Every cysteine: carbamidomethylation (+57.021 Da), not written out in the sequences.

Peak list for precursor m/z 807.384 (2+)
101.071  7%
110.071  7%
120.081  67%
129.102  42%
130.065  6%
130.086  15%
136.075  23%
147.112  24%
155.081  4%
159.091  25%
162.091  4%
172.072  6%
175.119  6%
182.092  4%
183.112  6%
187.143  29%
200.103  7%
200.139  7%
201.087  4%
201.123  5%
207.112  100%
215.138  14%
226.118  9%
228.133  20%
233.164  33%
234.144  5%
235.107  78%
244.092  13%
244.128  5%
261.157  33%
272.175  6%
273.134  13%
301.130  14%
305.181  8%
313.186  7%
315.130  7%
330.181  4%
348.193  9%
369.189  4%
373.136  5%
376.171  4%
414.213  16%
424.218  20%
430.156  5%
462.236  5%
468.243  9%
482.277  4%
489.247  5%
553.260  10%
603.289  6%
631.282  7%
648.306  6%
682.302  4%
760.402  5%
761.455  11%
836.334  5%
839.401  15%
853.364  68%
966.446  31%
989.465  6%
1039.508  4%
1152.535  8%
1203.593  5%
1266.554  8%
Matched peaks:
120.081	imm F
129.102	y1-H2O+
130.086	y1-NH3+
136.075	imm Y
147.112	y1+
159.091	imm W
172.072	int(GN)
200.139	int(IN-CO)
207.112	a2+
228.133	int(IN)
235.107	b2+
244.092	int(NE)
244.128	y2-NH3+
261.157	y2+
273.134	int(NW-CO)
301.130	int(NW)
330.181	b3-H2O+
348.193	b3+
373.136	int(NEE)
414.213	int(INW)
424.218	y3+
430.156	int(GNEE)
462.236	b4+
553.260	y4+
631.282	b5-NH3+
648.306	b5+
682.302	y5+
836.334	y7-NH3+
853.364	y7+
966.446	y8+
1152.535	y9+
1266.554	y10+
Likeliest peptide: SFINWIGNEEYNK
Conf.: 99%
Close rivals: nothing close
PTMs: none | Calculated mass: 1612.7522 Da | Backbone bonds with an ion: 10 of 12 | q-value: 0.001 | Precursor neutral mass: 1612.753 Da

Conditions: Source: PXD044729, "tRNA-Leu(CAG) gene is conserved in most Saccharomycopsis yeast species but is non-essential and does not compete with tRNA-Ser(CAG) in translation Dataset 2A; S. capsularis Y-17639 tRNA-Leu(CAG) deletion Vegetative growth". Sample source (organism): Saccharomycopsis capsularis. Sample details: strain: NRRL Y-17639; genotype: tRNA-Leu(CAG) deletion; material: cells; medium: YPD agar; time: 3 days vegetative growth. Cleaved with trypsin. Measured on Q Exactive. Fragment m/z values are singly charged equivalents where a charge could be assigned, and as recorded otherwise.